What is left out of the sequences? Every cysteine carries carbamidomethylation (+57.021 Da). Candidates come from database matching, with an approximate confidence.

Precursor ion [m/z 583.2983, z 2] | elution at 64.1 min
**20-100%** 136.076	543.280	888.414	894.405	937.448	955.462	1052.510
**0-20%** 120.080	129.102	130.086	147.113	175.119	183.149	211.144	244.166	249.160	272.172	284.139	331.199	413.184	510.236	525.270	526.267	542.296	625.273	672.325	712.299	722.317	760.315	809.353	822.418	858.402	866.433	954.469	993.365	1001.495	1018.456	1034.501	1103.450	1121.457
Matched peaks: {"y1": 147.11, "y2": 244.17, "y3": 331.20, "y5": 543.28, "y6": 672.33, "y7": 858.40, "y8": 955.46, "y9": 1052.51, "b2": 211.14, "y1-H2O": 129.10, "y1-NH3": 130.09, "y5-H2O": 525.27, "y8-H2O": 937.45, "y9-H2O": 1034.50, "a2": 183.15, "int(PW)": 284.14, "int(PWE)": 413.18, "int(PPWE)": 510.24, "int(PWEPN(+0.98)S)": 712.30, "int(PPWEPN(+0.98))": 722.32}
Peptide call: IPPWEPN(+0.98)SPK
Confidence: confident
PTMs: deamidation on N7; Precursor error: +0.4 ppm; Cleavages seen: 8 of 9; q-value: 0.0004; Precursor neutral mass: 1164.582 Da; Order not fixed by the main ion series: P6-N7

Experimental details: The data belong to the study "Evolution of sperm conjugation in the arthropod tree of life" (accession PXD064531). Sample details: organism: Cuerna striata; material: spermatostyles (pooled from several males); extract: SDS-PAGE gel slice, in-gel tryptic digest; fraction: gel slice 4. The digesting enzyme was trypsin. The mass spectrometer was Orbitrap Fusion Lumos.